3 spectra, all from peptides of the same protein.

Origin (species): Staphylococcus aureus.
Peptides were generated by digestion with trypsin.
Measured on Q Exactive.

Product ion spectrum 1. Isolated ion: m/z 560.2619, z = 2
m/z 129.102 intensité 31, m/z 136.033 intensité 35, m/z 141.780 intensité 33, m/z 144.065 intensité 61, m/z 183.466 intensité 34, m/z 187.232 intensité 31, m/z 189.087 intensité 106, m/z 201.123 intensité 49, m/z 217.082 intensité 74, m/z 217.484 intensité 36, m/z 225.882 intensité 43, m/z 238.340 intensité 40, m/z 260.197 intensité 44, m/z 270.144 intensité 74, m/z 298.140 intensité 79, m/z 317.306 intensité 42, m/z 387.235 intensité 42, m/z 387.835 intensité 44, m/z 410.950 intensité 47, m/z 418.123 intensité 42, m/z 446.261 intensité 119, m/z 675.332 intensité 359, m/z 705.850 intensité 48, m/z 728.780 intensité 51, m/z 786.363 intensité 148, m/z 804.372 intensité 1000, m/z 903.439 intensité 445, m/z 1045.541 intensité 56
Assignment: DTVENDGEIK
Confidence: 99%
Runners-up: none
Peaks accounted for: 804.37 (y7) | 903.44 (y8) | 675.33 (y6) | 786.36 (y7-H2O) | 446.26 (y4) | 189.09 (a2) | 298.14 (b3-H2O) | 217.08 (b2) | 201.12 (TV internal) | 260.20 (y2) | 129.10 (y1-H2O)

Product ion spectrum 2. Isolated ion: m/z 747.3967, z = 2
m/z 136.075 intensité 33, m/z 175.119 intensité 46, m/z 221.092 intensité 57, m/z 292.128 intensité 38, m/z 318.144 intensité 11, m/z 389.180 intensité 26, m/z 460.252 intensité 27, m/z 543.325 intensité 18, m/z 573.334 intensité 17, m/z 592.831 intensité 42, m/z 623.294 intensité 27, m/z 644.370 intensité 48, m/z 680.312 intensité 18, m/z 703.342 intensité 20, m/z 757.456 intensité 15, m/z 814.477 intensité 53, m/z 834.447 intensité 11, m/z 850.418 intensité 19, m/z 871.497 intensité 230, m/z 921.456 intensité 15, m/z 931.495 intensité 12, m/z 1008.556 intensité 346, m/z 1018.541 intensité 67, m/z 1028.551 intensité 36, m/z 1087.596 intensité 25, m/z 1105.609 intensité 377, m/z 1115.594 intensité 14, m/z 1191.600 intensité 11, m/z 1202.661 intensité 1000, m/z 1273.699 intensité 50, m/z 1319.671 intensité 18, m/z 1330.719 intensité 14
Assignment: YGAPPHGGIALGLDR
Confidence: 99%
Runners-up: none
Peaks accounted for: 1202.66 (y12) | 1105.61 (y11) | 1008.56 (y10) | 871.50 (y9) | 221.09 (b2) | 814.48 (y8) | 1273.70 (y13) | 644.37 (y6) | 175.12 (y1) | 592.83 (y12-H2O++) | 292.13 (b3) | 136.08 (immonium Y) | 460.25 (y4) | 623.29 (b6) | 389.18 (b4) | 1087.60 (y11-H2O) | 850.42 (b9) | 1319.67 (b14) | 680.31 (b7) | 573.33 (y5) | 757.46 (y7) | 921.46 (b10) | 1330.72 (y14)

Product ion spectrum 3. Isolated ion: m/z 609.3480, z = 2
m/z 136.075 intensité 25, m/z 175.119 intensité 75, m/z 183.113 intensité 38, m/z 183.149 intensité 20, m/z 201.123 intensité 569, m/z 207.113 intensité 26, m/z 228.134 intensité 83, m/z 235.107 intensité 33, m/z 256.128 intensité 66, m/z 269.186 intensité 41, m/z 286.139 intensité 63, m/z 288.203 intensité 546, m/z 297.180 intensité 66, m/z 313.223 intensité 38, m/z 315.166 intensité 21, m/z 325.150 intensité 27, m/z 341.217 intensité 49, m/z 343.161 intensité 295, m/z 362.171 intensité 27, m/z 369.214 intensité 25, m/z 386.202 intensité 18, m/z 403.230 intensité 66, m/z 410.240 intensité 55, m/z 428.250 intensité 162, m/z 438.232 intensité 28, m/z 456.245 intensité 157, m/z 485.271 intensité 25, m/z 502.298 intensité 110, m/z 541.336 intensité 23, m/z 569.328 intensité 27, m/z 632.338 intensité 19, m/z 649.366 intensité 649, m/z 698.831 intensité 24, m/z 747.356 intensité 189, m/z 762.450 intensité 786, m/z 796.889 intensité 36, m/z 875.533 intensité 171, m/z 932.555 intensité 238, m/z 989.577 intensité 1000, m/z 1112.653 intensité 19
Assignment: DLGGLIFVDLR
Confidence: 99%
Runners-up: none
Peaks accounted for: 989.58 (y9) | 762.45 (y6) | 649.37 (y5) | 201.12 (a2) | 288.20 (y2) | 343.16 (b4) | 932.56 (y8) | 875.53 (y7) | 428.25 (a5) | 456.25 (b5) | 502.30 (y4) | 228.13 (LGG internal) | 175.12 (y1) | 403.23 (y3) | 286.14 (b3) | 341.22 (LGGL internal) | 438.23 (b5-H2O) | 569.33 (b6) | 362.17 (FVD internal) | 325.15 (b4-H2O) | 485.27 (y4-NH3) | 541.34 (a6) | 315.17 (a4) | 632.34 (y5-NH3) | 386.20 (y3-NH3)

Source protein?
Aspartate--tRNA ligase (aspS, P67014).

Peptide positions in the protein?
DLGGLIFVDLR (31-41), DTVENDGEIK (316-325), YGAPPHGGIALGLDR (526-540).

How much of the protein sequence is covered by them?
The sequence coverage is 36 of 588 residues, equal to 6%.